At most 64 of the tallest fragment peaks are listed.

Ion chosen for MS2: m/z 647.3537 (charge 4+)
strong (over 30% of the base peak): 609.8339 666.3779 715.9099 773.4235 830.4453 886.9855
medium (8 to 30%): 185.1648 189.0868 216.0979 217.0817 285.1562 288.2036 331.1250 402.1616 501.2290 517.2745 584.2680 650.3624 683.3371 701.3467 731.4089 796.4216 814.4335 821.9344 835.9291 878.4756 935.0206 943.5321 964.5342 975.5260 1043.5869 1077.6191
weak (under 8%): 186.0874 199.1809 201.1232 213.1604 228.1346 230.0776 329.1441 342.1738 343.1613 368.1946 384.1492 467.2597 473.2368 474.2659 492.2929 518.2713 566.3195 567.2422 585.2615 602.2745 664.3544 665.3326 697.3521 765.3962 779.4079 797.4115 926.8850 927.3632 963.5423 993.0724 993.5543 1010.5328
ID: SENAVTVLLNDVISRPLDVNYVR
Assignment confidence: 0.99
Error: +1.7 ppm; Intensity explained: 81%; Bonds covered: 17 of 22; Source protein: Uncharacterized protein (PSYICH_LOCUS4384, A0A9P0CR35); Protein positions: 452-474; Protein's organism: Psylliodes chrysocephalus; Precursor neutral mass: 2585.386 Da
Peak labels:
* 185.16 = internal-VL-28
* 186.09 = internal-NA
* 189.09 = a2
* 201.12 = internal-VT
* 213.16 = internal-VL
* 217.08 = b2
* 228.13 = internal-LN
* 230.08 = internal-ND
* 285.16 = internal-NAV
* 329.14 = internal-NDV
* 331.13 = b3
* 343.16 = internal-LND
* 384.15 = b4-18
* 402.16 = b4
* 473.24 = a5
* 501.23 = b5
* 566.32 = y9^2
* 584.27 = b6-18
* 602.27 = b6
* 609.83 = y10^2
* 650.36 = y5
* 666.38 = y11^2
* 683.34 = b7-18
* 701.35 = b7
* 715.91 = y12^2
* 765.40 = y6
* 773.42 = y13^2
* 796.42 = b8-18
* 797.41 = b8-17
* 814.43 = b8
* 821.93 = y14-17^2
* 830.45 = y14^2
* 878.48 = y7
* 886.99 = y15^2
* 935.02 = y16-17^2
* 943.53 = y16^2
* 975.53 = y8
* 993.07 = y17^2
* 1043.59 = y18^2

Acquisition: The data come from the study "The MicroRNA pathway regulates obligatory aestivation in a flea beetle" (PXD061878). The sample is from Psylliodes chrysocephalus. Sample details: material: whole body, adult females (pool of 4). Digestion protease: trypsin. Spectra were acquired by HCD fragmentation; the instrument was Q Exactive.